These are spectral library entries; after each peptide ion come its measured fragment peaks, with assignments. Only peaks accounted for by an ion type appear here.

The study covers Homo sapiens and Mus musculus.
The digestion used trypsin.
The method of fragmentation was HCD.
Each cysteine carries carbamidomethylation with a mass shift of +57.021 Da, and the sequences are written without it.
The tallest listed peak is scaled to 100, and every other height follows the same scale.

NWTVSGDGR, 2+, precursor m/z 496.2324
158.092	6	y1-NH3
159.091	23	W immonium
175.118	16	y1
232.140	35	y2
273.135	54	a2
284.104	13	b2-NH3
301.129	20	b2
384.165	11	b3-H2O
402.176	6	b3
404.188	8	y4
491.219	37	y5
590.288	40	y6
673.325	5	y7-H2O
691.336	100	y7
Chance of being right: 99%